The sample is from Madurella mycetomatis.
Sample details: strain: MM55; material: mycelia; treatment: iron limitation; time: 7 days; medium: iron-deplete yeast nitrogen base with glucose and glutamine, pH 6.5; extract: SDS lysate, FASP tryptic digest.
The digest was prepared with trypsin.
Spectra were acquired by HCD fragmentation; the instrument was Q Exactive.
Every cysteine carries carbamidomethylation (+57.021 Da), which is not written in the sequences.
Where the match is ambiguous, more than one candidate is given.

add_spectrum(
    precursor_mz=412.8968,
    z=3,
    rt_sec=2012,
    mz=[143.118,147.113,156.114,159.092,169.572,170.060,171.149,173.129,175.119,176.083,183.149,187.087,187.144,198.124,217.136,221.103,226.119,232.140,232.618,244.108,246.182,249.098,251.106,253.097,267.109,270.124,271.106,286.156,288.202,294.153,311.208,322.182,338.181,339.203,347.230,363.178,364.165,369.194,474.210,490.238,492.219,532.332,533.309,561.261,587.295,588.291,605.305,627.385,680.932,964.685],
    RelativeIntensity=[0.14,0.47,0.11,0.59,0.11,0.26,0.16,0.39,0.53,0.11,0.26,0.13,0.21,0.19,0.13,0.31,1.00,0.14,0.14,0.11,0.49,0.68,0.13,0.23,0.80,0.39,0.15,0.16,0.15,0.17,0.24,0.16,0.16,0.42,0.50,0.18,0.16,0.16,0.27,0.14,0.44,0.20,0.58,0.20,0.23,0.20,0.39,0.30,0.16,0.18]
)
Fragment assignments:
* 147.113 = y1+
* 246.182 = y2+
* 347.230 = y3+
* 533.309 = y4+
* 267.109 = b2+
* 364.165 = b3+
* 492.219 = b4+
* 605.305 = b5+
* 249.098 = b2-H2O+
* 474.210 = b4-H2O+
* 587.295 = b5-H2O+
* 294.153 = b5-H2O++
* 198.124 = int PQ-CO
* 226.119 = int PQ
* 286.156 = int VW
* 339.203 = int PQL
* 363.178 = int HPQ
* 159.092 = W immonium
Plausible peptides:
1. EHPQLVWTVK, probability 0.99
PTMs: none | Molecular formula: C58H89N15O15 | Theoretical neutral mass: 1235.6663 Da | Explained intensity: 55% | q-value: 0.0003 | Protein match: Protein arg-6, mitochondrial (MMYC01_207292, A0A175VYM0) | Location: 429-438 | Taxon: Madurella mycetomatis | Measured neutral mass: 1235.669 Da | Residues the ladder does not order: E1-H2